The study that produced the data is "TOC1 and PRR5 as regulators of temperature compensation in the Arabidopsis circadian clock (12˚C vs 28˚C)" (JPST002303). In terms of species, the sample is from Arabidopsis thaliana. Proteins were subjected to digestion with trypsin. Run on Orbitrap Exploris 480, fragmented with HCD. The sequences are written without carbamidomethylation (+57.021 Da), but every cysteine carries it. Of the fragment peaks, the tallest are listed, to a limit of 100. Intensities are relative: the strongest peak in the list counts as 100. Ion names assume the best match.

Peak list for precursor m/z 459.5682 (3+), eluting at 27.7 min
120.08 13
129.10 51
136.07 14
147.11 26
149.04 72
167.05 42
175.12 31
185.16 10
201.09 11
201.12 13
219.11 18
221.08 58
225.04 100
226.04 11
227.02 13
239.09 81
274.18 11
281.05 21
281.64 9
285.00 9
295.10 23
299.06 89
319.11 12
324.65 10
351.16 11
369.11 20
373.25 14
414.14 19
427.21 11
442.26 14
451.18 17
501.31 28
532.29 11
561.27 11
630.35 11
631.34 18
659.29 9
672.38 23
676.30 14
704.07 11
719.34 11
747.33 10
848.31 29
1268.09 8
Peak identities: 136.07 [immonium Y], 175.12 [y1], 274.18 [y2], 373.25 [y3], 501.31 [y4], 630.35 [y5], 676.30 [b6], 719.34 [a7], 747.33 [b7]
Call: DRGPYSAEQVVR
Conf.: 90%
Formula: C58H93N19O20
Precursor error: -1.2 ppm
Backbone bonds with an ion: 6 of 11
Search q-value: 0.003
Protein: Aluminum induced protein with YGL and LRDR motifs (At3g22850, Q9LIL3)
Protein positions: 114-125
Species: Arabidopsis thaliana
Order taken from the database: D1-S6